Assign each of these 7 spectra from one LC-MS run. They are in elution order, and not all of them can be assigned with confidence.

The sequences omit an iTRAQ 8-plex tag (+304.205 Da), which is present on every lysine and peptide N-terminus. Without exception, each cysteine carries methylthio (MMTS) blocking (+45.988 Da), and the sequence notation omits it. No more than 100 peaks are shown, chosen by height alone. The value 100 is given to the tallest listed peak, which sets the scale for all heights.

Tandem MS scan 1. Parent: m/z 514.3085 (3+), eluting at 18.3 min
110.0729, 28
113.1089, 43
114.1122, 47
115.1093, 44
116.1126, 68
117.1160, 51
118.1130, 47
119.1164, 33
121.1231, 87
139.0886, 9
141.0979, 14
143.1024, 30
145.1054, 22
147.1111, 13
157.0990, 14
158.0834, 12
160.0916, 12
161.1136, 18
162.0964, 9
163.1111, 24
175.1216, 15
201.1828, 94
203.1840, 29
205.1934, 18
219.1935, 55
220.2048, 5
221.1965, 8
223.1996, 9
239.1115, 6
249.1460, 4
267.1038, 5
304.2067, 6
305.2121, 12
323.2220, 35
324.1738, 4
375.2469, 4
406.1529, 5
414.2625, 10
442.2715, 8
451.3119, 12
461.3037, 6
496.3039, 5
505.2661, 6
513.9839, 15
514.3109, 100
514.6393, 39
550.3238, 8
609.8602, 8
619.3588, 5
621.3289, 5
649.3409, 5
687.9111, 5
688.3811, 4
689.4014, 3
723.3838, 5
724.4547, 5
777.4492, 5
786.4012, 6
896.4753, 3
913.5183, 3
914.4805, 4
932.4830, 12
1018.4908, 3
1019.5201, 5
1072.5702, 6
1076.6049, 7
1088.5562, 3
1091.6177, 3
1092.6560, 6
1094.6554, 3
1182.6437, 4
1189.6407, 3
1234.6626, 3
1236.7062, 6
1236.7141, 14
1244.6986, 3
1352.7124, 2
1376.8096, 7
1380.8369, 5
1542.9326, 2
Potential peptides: not identified
Precursor neutral mass: 1539.904 Da

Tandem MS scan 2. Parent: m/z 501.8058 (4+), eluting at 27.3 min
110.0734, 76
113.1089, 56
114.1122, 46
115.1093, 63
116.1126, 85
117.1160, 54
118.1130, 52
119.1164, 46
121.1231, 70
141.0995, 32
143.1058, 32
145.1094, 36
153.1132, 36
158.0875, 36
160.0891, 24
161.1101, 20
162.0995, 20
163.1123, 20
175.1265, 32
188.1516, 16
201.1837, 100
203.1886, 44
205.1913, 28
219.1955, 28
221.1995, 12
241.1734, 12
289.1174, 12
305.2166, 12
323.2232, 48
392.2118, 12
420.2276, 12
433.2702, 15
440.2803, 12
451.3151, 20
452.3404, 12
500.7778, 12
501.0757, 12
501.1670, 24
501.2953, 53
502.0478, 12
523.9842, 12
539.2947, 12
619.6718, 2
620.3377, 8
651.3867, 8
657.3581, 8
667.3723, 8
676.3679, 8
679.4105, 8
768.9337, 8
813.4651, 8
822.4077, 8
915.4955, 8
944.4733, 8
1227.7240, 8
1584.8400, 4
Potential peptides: no confident match
Precursor neutral mass: 2003.194 Da

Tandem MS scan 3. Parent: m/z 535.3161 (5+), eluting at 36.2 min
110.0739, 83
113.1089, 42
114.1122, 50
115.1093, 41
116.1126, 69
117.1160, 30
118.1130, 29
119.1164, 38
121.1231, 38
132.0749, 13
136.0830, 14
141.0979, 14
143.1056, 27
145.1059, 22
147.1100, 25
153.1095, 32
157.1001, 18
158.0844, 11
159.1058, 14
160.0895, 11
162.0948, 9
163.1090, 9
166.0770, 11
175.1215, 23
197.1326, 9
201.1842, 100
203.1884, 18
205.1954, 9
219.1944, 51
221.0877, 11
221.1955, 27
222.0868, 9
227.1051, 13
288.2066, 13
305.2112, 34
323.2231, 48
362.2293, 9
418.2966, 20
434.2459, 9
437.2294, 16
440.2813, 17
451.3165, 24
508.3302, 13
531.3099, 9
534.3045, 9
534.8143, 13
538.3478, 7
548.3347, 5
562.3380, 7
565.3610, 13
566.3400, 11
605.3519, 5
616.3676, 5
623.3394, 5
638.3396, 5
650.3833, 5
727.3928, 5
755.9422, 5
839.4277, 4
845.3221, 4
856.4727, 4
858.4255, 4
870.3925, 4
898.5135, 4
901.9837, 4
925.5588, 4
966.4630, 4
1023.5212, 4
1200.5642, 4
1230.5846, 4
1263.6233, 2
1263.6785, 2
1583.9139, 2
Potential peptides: not identified
Precursor neutral mass: 2671.544 Da

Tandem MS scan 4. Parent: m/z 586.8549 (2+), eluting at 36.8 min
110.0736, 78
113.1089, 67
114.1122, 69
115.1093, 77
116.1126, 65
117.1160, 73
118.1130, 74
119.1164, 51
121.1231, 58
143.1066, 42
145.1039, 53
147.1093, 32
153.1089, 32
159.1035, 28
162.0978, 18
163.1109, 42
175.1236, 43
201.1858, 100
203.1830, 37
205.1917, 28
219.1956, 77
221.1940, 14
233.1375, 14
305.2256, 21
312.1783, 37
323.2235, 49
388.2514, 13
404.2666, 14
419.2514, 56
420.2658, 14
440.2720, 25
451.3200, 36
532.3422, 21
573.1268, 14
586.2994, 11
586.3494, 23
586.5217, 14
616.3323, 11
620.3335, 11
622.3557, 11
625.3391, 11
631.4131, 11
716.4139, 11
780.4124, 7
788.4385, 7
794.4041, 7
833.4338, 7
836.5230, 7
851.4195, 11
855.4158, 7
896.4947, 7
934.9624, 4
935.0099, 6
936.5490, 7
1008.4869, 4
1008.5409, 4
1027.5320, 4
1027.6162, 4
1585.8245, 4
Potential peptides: no peptide assigned
Precursor neutral mass: 1171.695 Da

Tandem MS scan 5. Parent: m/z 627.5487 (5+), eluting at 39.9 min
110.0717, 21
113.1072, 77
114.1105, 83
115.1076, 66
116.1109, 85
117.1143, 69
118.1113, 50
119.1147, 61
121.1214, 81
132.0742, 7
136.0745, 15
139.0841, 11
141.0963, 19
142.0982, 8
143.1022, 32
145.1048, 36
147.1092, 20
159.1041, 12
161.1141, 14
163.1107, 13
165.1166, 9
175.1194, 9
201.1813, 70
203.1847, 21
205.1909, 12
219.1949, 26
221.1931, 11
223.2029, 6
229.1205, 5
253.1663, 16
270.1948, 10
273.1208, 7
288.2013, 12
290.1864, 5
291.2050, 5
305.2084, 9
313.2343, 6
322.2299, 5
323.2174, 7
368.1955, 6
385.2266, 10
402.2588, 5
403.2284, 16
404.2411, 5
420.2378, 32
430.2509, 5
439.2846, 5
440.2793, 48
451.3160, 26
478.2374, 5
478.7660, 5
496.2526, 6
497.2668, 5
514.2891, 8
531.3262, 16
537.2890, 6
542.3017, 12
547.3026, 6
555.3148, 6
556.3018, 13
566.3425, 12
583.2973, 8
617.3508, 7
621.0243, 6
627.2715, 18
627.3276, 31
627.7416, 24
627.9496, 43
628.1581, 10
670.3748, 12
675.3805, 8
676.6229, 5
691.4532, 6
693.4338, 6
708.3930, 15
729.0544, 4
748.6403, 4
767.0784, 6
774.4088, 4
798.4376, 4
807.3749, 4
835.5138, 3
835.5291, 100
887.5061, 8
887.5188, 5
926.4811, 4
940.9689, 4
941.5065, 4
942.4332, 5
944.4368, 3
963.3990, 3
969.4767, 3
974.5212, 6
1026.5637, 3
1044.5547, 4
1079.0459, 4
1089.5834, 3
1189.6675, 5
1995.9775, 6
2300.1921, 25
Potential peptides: no confident match
Precursor neutral mass: 3132.707 Da

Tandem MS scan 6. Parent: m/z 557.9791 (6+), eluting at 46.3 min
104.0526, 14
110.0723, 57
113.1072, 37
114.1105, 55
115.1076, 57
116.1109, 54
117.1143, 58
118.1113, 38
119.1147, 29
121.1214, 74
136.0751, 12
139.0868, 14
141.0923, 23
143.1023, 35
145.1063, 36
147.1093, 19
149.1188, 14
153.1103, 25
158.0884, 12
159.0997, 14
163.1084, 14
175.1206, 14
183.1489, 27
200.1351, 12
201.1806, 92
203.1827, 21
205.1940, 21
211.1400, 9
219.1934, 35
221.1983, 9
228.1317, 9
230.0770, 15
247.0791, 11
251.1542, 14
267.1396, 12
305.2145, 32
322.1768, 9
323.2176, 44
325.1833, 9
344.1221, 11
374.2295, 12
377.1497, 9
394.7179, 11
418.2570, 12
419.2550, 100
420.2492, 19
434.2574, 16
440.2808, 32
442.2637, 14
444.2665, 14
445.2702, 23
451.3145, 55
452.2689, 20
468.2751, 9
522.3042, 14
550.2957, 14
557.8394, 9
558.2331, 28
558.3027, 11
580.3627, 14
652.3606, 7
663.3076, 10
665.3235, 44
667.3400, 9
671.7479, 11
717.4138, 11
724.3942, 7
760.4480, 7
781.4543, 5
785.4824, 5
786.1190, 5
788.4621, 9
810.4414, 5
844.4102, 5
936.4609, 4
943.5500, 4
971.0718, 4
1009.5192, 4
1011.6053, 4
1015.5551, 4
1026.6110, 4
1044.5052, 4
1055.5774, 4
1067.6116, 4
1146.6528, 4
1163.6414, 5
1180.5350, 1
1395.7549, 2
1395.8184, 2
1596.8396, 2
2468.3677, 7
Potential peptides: no reliable match
Precursor neutral mass: 3341.831 Da

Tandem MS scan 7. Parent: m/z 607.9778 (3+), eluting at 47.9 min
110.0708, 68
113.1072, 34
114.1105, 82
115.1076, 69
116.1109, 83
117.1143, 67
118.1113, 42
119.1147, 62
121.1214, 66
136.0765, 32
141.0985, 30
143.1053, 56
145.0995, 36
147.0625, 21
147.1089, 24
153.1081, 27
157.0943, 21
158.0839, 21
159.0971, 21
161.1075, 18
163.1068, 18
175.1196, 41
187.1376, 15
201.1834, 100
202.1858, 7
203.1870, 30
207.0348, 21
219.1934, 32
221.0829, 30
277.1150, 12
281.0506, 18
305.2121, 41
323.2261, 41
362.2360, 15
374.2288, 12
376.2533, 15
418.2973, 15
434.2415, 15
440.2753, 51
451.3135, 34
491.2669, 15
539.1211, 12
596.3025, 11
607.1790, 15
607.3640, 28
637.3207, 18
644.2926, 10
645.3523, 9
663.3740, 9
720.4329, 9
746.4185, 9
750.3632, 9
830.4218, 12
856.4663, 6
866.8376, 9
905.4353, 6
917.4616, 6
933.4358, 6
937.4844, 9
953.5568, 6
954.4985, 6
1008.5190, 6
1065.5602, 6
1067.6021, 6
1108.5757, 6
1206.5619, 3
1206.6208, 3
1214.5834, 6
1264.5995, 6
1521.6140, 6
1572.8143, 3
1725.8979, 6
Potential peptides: {"ADGLEFGGGPGQWAR": 0.25}
Precursor neutral mass: 1820.912 Da
Fragment annotation: 175.1196: y1; 376.2533: b1; 491.2669: b2; 937.4844: b6; 1108.5757: b9; 305.2121: whole tag; 113.1072: reporter ion; 114.1105: reporter ion; 115.1076: reporter ion; 116.1109: reporter ion; 117.1143: reporter ion; 118.1113: reporter ion; 119.1147: reporter ion; 121.1214: reporter ion

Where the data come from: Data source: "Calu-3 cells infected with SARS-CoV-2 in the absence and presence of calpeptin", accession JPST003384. The sample under study is from Homo sapiens. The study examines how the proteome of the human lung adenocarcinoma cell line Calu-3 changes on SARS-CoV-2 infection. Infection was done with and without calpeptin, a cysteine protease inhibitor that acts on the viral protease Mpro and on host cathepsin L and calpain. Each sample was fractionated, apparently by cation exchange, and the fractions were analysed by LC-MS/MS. Sample details: strain: Calu-3; material: cells. Proteolytic enzyme: trypsin. Recorded on TripleTOF 5600.